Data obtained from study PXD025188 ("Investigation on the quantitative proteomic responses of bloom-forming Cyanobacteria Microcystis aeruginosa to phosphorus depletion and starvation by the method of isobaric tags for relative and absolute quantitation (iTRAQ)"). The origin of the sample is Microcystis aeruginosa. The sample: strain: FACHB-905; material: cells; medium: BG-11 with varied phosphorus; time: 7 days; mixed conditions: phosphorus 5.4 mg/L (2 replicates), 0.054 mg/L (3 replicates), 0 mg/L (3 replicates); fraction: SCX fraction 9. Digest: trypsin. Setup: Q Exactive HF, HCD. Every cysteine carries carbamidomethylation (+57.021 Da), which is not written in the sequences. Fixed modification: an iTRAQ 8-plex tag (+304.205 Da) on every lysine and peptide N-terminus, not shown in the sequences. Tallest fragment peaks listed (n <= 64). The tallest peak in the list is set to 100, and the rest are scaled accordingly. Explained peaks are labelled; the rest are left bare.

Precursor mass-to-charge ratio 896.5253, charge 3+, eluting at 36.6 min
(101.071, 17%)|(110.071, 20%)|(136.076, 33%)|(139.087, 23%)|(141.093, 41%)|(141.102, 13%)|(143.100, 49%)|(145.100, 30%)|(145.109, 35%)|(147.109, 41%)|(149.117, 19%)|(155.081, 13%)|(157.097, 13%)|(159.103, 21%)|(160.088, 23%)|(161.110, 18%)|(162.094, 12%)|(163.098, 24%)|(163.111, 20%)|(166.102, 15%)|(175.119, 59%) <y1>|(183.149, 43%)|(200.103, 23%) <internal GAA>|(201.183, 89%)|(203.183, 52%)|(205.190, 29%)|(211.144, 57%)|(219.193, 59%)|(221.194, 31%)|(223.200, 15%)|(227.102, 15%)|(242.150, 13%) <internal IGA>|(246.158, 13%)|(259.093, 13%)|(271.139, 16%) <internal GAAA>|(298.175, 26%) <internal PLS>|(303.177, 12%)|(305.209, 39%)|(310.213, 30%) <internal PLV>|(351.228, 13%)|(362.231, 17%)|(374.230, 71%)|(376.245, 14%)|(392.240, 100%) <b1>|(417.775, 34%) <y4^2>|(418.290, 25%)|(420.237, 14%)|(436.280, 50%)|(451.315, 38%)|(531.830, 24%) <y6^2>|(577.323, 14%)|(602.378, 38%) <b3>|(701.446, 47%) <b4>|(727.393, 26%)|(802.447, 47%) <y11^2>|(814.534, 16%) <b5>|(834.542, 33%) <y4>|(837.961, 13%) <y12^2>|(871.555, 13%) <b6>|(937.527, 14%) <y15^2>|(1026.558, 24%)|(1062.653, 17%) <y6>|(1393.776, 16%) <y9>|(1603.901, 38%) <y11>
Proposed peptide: SPLVIGAAAPLSEDIDNIKR
Assignment confidence: secure, 99%
Lower-ranked matches: none close
Formula: C105[13C]14H203N31[15N]2O36 | Calculated monoisotopic mass: 2686.5479 Da | Share of listed intensity explained: 33% | Protein match: Dihydroorotate dehydrogenase (MAE_38150, B0JPR3) | Protein's organism: Microcystis aeruginosa | Observed mass: 2686.554 Da | Residues whose order the peaks leave open: P2-L3, P10-L11, S12-D14, I15-D16, N17-K19